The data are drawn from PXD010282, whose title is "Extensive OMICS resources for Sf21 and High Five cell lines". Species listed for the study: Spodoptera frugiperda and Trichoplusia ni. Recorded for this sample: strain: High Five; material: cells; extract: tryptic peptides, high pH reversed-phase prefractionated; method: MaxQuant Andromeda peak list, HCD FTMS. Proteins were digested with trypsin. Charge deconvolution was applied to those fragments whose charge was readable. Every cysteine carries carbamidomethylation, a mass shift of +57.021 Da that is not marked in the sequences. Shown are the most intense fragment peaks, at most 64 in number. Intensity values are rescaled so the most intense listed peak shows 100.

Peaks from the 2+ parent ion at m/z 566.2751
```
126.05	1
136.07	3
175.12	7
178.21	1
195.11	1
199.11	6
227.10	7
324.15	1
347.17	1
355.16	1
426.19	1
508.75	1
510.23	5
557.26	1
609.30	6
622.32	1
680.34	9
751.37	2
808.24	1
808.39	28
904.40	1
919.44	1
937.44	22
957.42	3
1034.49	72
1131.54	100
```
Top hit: PPEGAAVYGDR (prob. 0.99)
Modifications: none
Chemical formula: C49H74N14O17
Theoretical neutral mass: 1130.5356 Da
Explained intensity: 98%
Bond coverage: 9 of 10
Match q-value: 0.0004
Source protein: Uncharacterized protein LOC113495595 isoform X1 (LOC113495595, A0A7E5VPD6)
Position in protein: 191-201
Precursor neutral mass: 1130.536 Da
Specificity: one end was not made by the enzyme
Identified fragments:
Y immonium: 136.07
y1: 175.12
b2: 195.11
internal PE-28: 199.11
internal PE: 227.10
b3: 324.15
y3: 347.17
internal PEGA: 355.16
internal PEGAA: 426.19
y10-18^2: 508.75
y4: 510.23
p-18^2: 557.26
y5: 609.30
b7: 622.32
y6: 680.34
y7: 751.37
y8: 808.39
y9-18: 919.44
y9: 937.44
b10: 957.42
y10: 1034.49
p: 1131.54